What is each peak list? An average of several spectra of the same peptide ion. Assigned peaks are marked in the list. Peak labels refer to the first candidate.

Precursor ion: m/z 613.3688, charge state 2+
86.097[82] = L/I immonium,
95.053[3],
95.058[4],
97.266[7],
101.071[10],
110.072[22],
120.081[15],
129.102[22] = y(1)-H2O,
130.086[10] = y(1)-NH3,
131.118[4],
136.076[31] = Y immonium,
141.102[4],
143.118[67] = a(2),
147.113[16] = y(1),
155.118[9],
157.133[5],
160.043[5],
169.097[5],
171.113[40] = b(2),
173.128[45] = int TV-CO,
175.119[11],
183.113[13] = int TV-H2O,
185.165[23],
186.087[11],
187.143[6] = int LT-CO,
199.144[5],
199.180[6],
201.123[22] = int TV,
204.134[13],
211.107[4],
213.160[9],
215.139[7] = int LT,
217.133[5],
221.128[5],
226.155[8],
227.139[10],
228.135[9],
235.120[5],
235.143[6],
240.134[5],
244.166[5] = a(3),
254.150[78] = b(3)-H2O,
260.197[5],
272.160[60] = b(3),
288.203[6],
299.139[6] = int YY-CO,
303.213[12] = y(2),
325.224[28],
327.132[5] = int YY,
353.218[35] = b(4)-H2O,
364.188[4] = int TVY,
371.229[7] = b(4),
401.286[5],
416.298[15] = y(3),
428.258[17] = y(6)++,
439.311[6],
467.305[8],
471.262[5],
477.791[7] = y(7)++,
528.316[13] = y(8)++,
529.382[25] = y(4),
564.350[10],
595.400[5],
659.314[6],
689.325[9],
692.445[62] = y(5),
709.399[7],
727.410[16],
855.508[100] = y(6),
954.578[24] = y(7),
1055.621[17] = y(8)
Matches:
1. GLTVYYLLRK (99%)
PTMs: none
Molecular formula: C59H96N14O14
Order not shown by the fragments: G1-L2

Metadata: The sample was prepared from Escherichia coli. Fragmentation was done with HCD.